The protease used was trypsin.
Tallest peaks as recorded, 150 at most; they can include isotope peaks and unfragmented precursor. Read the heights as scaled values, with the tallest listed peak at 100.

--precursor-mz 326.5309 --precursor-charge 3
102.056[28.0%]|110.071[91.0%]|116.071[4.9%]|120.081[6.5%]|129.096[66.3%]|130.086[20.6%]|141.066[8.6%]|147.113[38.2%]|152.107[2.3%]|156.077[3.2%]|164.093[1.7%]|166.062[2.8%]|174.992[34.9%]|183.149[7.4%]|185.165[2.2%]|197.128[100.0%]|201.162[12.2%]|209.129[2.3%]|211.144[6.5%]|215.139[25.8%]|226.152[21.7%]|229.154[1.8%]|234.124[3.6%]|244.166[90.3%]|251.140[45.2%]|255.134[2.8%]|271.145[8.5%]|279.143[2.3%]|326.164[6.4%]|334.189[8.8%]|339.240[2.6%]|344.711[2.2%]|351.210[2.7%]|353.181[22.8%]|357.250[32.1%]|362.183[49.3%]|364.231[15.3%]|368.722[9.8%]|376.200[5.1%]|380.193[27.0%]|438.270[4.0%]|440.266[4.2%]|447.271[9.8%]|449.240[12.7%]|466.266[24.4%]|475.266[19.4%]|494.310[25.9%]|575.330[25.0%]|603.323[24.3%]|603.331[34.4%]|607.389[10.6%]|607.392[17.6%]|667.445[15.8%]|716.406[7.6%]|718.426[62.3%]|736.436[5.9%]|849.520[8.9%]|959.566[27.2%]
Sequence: QLELHLPK (very high, 99%)
PTMs: none
Elemental formula: C45H76N12O12
Calculated mass: 976.5706 Da
Share of listed intensity explained: 52%
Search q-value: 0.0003
Neutral mass: 976.571 Da
Residues whose order the peaks leave open: none
Annotation:
- 147.113: y1
- 244.166: y2
- 357.250: y3
- 494.310: y4
- 607.392: y5
- 736.436: y6
- 368.722: y6^2
- 849.520: y7
- 130.086: y1-NH3
- 339.240: y3-H2O
- 718.426: y6-H2O
- 353.181: b3-H2O
- 466.266: b4-H2O
- 603.323: b5-H2O
- 716.406: b6-H2O
- 183.149: LP-CO internal
- 211.144: LP internal
- 362.183: ELH-H2O internal
- 380.193: ELH internal
- 102.056: imm E
- 110.071: imm H